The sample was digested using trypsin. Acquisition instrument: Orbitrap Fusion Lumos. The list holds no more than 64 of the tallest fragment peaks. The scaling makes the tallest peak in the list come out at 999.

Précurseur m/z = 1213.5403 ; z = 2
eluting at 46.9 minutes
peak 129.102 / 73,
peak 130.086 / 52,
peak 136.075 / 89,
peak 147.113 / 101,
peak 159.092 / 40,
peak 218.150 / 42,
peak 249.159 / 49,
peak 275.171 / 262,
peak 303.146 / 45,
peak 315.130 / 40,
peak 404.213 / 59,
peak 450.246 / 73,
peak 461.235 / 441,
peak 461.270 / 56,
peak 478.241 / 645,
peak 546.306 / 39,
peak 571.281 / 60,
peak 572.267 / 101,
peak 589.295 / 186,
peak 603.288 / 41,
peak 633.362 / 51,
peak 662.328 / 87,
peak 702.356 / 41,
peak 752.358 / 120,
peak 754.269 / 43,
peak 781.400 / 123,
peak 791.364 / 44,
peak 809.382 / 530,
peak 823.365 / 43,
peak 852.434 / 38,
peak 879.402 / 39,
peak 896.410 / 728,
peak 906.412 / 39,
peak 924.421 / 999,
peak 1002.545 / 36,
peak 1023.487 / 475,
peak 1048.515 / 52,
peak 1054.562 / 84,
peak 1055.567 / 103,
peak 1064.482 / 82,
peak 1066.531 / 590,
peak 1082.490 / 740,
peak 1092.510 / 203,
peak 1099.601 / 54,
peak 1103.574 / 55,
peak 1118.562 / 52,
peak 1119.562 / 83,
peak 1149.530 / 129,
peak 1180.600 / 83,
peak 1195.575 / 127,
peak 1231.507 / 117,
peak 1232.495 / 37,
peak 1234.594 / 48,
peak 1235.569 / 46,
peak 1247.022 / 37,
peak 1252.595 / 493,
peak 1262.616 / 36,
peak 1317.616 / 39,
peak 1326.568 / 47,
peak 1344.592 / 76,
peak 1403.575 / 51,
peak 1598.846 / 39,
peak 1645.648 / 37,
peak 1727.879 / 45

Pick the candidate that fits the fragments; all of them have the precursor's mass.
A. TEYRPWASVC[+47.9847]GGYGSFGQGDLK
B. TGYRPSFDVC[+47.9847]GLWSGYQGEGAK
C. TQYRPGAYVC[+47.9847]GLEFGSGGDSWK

Candidate B, TGYRPSFDVC[+47.9847]GLWSGYQGEGAK. Series b and y, matched ions: 1 for A, 17 for B and 1 for C.

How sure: 90%
Matched peaks: y1-H2O (129.102); y1-NH3 (130.086); imm(Y) (136.075); y1 (147.113); imm(W) (159.092); y2 (218.150); y3 (275.171); int(QGE) (315.130); y4 (404.213); a4 (450.246); y5 (461.235); b4 (478.241); y6-H2O (571.281); y6-NH3 (572.267); y6 (589.295); b6 (662.328); y7 (752.358); y8-H2O (791.364); y9 (896.410); b8-H2O (906.412); b8 (924.421); b9 (1023.487); y10-H2O (1064.482); y10 (1082.490); y11 (1195.575); b11 (1231.507); y12-H2O (1234.594); y12-NH3 (1235.569); y12 (1252.595); b12-H2O (1326.568); b12 (1344.592)